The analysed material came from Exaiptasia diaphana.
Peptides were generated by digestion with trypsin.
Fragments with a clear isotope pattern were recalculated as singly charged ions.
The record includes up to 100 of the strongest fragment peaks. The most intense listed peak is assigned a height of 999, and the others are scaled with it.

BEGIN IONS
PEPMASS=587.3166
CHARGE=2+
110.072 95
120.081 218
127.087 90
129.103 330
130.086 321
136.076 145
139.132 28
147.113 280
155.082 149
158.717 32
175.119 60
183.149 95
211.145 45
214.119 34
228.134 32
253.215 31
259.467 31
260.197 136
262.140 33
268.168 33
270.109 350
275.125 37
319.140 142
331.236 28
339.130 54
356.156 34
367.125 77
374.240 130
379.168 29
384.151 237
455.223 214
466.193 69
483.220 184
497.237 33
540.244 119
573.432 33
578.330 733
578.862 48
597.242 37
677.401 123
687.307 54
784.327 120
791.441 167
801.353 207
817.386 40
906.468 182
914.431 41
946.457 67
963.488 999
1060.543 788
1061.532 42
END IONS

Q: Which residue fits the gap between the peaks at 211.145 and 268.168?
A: The observed gap, 57.023, agrees with the residue mass of glycine (G), 57.021.

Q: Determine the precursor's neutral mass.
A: The expression (m/z − 1.00728) × 2 evaluates to 1172.619 Da.

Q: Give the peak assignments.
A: y1 147.113, y2 260.197, y3 374.240, y5 578.330, y6 677.401, y7 791.441, y8 906.468, y9 963.488, y10 1060.543, b2 211.145, b3 268.168, b5 497.237, b9 914.431, y1-H2O 129.103, y1-NH3 130.086, y9-NH3 946.457, a2 183.149, internal-PG-CO 127.087, internal-PG 155.082, internal-NV 214.119, internal-NI 228.134, internal-PGD 270.109, internal-GFN 319.140, internal-PGDN 384.151, internal-PGDNV 483.220, internal-PGDNVG 540.244, imm F 120.081, y10 M+1 1061.532

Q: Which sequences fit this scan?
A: IPGDNVGFNIK
Confidence in the match: confident, 99%

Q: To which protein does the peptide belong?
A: Elongation factor 1-alpha (A0A913XGE3), residues 312 to 322.

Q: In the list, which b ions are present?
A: b2, b3, b5 and b9.

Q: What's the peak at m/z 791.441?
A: m/z 791.441 represents y7, namely the last 7 residues (NVGFNIK), charge 1+.